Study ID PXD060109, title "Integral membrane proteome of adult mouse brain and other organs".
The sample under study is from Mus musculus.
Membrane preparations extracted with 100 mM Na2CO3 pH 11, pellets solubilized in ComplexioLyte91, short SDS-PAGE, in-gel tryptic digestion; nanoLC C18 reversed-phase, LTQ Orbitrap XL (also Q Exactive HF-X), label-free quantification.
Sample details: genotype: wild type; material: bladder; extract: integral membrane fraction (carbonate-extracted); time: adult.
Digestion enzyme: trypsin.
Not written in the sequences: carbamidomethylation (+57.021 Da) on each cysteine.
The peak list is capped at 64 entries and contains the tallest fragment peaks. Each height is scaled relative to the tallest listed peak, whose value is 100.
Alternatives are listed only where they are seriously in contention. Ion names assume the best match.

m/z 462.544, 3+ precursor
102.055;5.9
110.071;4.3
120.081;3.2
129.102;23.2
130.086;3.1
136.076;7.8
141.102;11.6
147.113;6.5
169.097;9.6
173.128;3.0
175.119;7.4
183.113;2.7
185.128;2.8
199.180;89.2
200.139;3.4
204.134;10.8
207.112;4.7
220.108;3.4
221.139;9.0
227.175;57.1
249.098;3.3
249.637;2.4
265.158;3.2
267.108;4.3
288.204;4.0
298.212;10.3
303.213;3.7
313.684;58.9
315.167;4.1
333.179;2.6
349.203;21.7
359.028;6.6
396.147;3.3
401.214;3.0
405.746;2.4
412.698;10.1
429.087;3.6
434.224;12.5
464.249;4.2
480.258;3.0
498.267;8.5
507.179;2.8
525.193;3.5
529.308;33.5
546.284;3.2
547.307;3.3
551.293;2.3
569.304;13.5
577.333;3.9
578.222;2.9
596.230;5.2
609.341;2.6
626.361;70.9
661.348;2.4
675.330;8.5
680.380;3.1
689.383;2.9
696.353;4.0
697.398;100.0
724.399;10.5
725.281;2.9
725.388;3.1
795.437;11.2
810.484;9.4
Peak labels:
mz,ion
147.113,y1
204.134,y2
333.179,y3
434.224,y4
547.307,y5
661.348,y6
267.108,b2
396.147,b3
525.193,b4
596.230,b5
129.102,y1-18
130.086,y1-17
315.167,y3-18
249.098,b2-18
507.179,b4-18
578.222,b5-18
102.055,a1
110.071,immonium H
Ranked matches:
#1 EHEEAENITEGK	almost certain, 99%
Monoisotopic mass: 1384.6107 Da; Matched intensity: 14%
Likely co-fragmented peptide: KAFITSTR, 2+, precursor 462.27. Ions: y1 175.119, b2 200.139, y4 464.249, y5 577.333, y6 724.399, y7 795.437